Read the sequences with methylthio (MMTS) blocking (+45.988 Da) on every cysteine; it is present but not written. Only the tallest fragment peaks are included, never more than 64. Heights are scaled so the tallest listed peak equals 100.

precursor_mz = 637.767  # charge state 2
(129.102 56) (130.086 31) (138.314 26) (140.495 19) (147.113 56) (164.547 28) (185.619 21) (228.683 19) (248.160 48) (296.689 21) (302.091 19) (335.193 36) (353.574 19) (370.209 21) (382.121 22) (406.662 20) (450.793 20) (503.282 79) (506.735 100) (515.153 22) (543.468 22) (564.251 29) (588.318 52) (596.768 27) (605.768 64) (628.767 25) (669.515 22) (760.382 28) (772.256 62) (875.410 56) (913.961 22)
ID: M(+15.99)DHDEQPASTK - 99%
Calculated mass: 1273.5245 Da
Share of listed intensity explained: 65%
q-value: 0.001
Observed mass: 1273.519 Da
Residues whose order the peaks leave open: E5-Q6, P7-A8
Fragment matches:
506.735  y9 2+
503.282  y5
605.768  parent-CH4SO 2+
772.256  b6
875.410  y8
129.102  y1-H2O
147.113  y1
248.160  y2
335.193  y3
130.086  y1-NH3
564.251  y10 2+
760.382  y7
628.767  parent-H2O 2+
382.121  b3-H2O
515.153  b4

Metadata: The analysed material came from Marchantia polymorpha. Proteins were subjected to digestion with trypsin. Instrument = Orbitrap Exploris 480; fragmentation = HCD.